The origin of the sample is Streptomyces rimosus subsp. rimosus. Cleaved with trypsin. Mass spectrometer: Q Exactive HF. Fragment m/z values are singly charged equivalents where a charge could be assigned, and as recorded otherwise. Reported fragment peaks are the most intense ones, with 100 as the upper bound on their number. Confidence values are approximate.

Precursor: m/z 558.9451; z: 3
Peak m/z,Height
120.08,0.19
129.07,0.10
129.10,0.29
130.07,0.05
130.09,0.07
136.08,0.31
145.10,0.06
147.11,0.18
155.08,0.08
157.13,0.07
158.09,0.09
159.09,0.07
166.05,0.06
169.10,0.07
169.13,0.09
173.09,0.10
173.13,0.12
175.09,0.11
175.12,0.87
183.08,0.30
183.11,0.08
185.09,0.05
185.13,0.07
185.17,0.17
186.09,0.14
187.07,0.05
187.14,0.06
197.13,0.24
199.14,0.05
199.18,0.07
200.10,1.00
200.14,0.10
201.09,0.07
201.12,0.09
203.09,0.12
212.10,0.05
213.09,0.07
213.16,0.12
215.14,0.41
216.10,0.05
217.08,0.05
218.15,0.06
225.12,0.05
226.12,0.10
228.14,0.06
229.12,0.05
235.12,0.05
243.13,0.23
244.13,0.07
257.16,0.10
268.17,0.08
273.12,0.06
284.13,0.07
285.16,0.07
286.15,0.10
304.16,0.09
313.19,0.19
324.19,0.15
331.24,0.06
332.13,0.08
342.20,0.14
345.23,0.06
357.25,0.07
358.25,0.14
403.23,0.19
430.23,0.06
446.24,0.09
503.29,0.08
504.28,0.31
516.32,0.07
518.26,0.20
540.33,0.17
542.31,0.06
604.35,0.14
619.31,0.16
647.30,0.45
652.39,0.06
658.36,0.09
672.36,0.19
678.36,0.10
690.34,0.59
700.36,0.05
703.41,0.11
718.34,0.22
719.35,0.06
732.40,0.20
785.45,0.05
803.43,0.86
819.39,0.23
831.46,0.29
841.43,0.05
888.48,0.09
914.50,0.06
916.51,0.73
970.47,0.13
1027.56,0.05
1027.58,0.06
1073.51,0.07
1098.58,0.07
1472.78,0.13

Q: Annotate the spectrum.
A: y1-17 (158.09) | y1 (175.12) | a2 (215.14) | b2-18 (225.12) | b2 (243.13) | SGQ internal (273.12) | y2-18 (286.15) | y2 (304.16) | b3-18 (324.19) | b3 (342.20) | y3 (403.23) | y4 (518.26) | y5 (647.30) | y6 (718.34) | y7 (819.39)

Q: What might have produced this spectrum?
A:
* EIVLESGQTAEDVER - confident

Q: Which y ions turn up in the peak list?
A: y1, y2, y3, y4, y5, y6 and y7.

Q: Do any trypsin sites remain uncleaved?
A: Missed sites: 0.

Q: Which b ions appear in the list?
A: b2 and b3.